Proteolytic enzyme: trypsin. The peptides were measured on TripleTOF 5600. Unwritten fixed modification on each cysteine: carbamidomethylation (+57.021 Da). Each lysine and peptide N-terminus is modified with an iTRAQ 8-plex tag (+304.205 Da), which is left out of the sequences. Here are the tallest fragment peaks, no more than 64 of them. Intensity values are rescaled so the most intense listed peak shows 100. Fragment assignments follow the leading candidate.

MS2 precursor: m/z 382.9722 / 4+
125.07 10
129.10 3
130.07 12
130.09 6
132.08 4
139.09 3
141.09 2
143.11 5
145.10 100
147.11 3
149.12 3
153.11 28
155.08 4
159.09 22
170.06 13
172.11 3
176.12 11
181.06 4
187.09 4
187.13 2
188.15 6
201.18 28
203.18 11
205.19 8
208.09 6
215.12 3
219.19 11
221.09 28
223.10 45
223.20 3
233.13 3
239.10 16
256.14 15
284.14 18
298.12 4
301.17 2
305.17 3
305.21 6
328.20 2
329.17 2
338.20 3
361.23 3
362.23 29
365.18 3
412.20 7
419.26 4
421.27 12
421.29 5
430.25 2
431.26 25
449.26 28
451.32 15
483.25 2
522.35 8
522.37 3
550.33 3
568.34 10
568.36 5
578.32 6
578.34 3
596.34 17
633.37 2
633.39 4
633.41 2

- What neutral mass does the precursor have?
  Result 1527.860 Da; calc: (m/z − 1.00728) × 4.

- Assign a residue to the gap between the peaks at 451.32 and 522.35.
  Gap of 71.03 observed, consistent with residue mass 71.04 for alanine (A).

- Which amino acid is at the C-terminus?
  K, lysine.

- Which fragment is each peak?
  451.32 (y1+) | 522.35 (y2+) | 362.23 (b1+) | 449.26 (b2+) | 596.34 (b3+) | 633.39 (y3-NH3+) | 431.26 (b2-H2O+) | 578.32 (b3-H2O+) | 421.27 (a2+) | 568.34 (a3+) | 412.20 (internal-PWQ) | 159.09 (immonium W) | 305.21 (tag ion)

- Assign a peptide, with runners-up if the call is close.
  GSFPWQAK
Probability: 0.98

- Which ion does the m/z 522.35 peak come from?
  The ion at m/z 522.35 is y2+, corresponding to the last 2 residues (AK), charge 1+.

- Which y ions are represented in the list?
  y1 and y2.